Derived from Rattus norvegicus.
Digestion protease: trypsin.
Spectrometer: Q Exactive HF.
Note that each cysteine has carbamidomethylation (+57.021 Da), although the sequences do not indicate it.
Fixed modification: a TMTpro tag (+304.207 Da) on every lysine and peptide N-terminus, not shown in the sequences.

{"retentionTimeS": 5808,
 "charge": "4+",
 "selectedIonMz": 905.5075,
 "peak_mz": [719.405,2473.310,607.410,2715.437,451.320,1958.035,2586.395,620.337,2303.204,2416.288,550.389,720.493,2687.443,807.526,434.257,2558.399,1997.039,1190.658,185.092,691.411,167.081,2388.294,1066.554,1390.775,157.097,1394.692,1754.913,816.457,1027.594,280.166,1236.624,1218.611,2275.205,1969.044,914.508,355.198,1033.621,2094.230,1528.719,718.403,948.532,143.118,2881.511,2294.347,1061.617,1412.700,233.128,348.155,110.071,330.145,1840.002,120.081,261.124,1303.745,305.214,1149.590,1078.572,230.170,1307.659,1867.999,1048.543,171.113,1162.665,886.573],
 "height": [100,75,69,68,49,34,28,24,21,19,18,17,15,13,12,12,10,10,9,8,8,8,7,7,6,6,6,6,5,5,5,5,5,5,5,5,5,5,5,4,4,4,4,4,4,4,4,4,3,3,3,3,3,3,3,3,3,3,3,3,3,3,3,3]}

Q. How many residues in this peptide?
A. 27 residues in total.

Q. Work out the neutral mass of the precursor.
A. That works out to 3618.001 Da: (m/z − 1.00728) × 4.

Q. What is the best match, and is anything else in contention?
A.
1. EWVPYSTSASLYIRPTFIGIEPSLGVK (very strong, 99%)

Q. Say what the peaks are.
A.
ion	m/z
y_1	451.32
y_2	550.39
y_3	607.41
y_4	720.49
y_5	807.53
y_7	1033.62
y_16	2094.23
y_18	2294.35
b_1	434.26
b_2	620.34
b_3	719.41
b_4	816.46
b_6	1066.55
b_10	1412.70
b_14	1958.04
b_16²⁺	1078.57
b_17	2303.20
b_18	2416.29
b_19	2473.31
b_20	2586.40
b_21	2715.44
y_6-H2O	886.57
b_6-H2O	1048.54
b_7-H2O	1149.59
b_8-H2O	1236.62
b_9-H2O	1307.66
b_10-H2O	1394.69
b_23-H2O	2881.51
a_3	691.41
a_17	2275.21
a_18	2388.29
a_20	2558.40
a_21	2687.44
internal IG-CO	143.12
internal GV	157.10
internal PS-H2O	167.08
internal IG	171.11
internal PS	185.09
internal PY-CO	233.13
internal PY	261.12
internal PYS-H2O	330.15
internal PYS	348.16
internal PSLG	355.20
F immonium	120.08
whole tag	305.21